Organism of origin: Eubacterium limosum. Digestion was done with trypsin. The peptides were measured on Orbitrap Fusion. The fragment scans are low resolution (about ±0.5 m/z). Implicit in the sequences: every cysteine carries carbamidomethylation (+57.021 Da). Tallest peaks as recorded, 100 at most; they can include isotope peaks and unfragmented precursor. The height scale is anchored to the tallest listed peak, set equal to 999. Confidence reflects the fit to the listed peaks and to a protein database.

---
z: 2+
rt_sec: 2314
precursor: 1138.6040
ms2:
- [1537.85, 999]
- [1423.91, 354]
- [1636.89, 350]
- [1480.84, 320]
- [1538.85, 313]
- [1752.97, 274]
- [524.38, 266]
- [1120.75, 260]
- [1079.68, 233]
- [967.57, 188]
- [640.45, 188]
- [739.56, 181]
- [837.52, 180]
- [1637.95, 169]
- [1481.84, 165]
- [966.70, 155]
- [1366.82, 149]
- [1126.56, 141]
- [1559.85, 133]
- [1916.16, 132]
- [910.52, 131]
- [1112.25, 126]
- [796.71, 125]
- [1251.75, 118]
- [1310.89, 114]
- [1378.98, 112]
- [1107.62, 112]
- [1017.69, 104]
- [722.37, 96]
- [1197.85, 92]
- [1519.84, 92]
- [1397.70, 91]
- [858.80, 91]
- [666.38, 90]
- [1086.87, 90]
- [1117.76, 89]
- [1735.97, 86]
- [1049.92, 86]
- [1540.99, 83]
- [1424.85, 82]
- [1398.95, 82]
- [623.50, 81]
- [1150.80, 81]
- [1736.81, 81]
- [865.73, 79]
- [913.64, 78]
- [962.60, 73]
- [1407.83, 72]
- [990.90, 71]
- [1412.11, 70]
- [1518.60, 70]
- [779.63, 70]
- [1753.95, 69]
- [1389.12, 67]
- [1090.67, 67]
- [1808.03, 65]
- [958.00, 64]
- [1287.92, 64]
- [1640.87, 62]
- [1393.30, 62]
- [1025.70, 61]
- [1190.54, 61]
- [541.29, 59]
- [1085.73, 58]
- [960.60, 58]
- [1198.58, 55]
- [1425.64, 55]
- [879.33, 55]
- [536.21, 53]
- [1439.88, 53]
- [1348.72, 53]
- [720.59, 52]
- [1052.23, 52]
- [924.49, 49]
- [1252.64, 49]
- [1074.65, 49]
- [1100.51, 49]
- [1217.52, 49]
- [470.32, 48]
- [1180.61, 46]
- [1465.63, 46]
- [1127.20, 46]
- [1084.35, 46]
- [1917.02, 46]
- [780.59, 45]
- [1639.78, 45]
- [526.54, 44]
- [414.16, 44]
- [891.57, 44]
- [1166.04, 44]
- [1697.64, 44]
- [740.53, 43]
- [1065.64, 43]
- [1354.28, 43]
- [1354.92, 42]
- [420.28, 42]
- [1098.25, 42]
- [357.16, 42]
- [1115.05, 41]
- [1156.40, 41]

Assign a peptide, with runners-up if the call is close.
1) NLEIAVVGGGDTAIEEAIYLTK | near certain, 99%

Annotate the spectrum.
357.16: b3
470.32: b4
524.38: y4 or b5-NH3
541.29: b5
623.50: b6-NH3
640.45: b6
722.37: b7-NH3
739.56: b7
740.53: b7 M+1
779.63: b8-NH3
780.59: b8-NH3 M+1
796.71: b8
837.52: y7
910.52: b10
960.60: y19++
966.70: y8
1025.70: b11
1079.68: y9
1126.56: b12
1150.80: y10
1180.61: b13-NH3
1251.75: y11
1252.64: y11 M+1
1310.89: b14
1348.72: y12-H2O
1366.82: y12
1423.91: y13
1424.85: y13 M+1
1439.88: b15
1480.84: y14
1481.84: y14 M+1
1519.84: y15-H2O
1537.85: y15
1538.85: y15 M+1
1636.89: y16
1637.95: y16 M+1
1639.78: b17
1735.97: y17
1736.81: y17 M+1
1752.97: b18
1753.95: b18 M+1
1916.16: b19
1917.02: b19 M+1